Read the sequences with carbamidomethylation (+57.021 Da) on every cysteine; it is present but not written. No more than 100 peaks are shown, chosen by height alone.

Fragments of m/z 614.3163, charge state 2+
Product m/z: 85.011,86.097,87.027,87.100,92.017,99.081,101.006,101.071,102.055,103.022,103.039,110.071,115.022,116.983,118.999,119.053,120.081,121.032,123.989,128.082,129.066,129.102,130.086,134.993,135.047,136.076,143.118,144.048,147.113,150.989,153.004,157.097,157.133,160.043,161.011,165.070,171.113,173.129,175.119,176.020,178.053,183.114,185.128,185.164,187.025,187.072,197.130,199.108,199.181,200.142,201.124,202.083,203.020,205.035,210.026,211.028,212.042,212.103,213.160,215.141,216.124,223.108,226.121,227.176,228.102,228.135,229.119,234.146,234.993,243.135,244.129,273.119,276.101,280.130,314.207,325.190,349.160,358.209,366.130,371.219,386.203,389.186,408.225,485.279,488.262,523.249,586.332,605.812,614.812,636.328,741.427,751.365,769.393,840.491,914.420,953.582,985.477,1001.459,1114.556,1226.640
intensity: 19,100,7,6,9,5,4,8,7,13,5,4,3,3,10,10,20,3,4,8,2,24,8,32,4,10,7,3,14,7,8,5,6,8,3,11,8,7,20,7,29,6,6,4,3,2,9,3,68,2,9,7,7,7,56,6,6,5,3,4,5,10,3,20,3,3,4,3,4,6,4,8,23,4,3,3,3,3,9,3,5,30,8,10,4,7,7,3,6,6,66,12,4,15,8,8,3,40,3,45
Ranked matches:
  LLSYDIDNFK: very strong
Formula: C57H86N12O18
Share of listed intensity explained: 34%
Cleavages seen: 8 of 9
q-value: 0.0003
Protein: AP-3 complex subunit beta (APL6, P46682)
Position in protein: 555-564
Neutral mass: 1226.618 Da
Stretches of unproven order: N8-F9
Annotated peaks: 86.097 immonium L/I; 199.181 a(2); 1001.459 y(8); 129.102 y(1)-H2O; 227.176 b(2); 120.081 immonium F; 147.113 y(1); 751.365 y(6); 136.076 immonium Y; 366.130 internal SYD; 130.086 y(1)-NH3; 914.420 y(7); 408.225 y(3); 523.249 y(4); 87.100 immonium L/I isotope; 636.328 y(5); 1114.556 y(9); 605.812 precursor-NH3++; 314.207 b(3)

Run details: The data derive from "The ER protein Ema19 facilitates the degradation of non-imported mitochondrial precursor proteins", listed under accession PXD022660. The study's record names Chlamydomonas reinhardtii and Saccharomyces cerevisiae. Sample details: material: cell lysate; medium: full medium with 2% glucose; extract: GFP-Trap co-immunoprecipitation, on-bead tryptic digest. Digestion of the proteins employed trypsin. The instrument was Q Exactive HF. The peak lists were processed by MaxQuant, which moves fragments of known charge to their 1+ m/z.